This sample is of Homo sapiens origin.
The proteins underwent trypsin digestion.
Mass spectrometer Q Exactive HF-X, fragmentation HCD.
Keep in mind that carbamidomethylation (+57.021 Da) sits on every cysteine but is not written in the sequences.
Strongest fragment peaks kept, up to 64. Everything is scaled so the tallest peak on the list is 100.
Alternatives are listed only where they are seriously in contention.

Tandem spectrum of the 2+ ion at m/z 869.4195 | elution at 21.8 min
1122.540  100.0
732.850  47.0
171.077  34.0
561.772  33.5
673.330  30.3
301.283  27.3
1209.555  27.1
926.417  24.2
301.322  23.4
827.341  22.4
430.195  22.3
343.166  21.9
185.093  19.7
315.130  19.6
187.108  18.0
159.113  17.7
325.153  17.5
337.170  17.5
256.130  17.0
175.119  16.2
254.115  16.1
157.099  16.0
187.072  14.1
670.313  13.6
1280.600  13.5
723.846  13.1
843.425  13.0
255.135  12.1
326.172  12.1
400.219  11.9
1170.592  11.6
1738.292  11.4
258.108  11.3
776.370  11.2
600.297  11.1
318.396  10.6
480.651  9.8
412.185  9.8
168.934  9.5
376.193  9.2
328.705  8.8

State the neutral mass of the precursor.
Take the m/z, subtract 1.00728, multiply what remains by 2, and you get 1736.824 Da.

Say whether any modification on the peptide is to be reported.
No, nothing to report.

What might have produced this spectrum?
SVSPSASPVVCYQSNR
Est. probability: 99%
Also possible: none in contention

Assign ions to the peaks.
157.10 int(SP-28); 159.11 a2; 175.12 y1; 185.09 int(SP); 187.11 b2; 256.13 b3-18; 376.19 y3; 561.77 y9^2; 723.85 y13-18^2; 732.85 y13^2; 776.37 y14^2; 827.34 y6; 926.42 y7; 1122.54 y9; 1209.56 y10; 1280.60 y11

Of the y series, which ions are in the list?
y1, y3, y6, y7, y9, y10, y11, y13 and y14.

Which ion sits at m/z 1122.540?
The signal at m/z 1122.540 is annotated y9: the last 9 residues (PVVCYQSNR), charge 1+.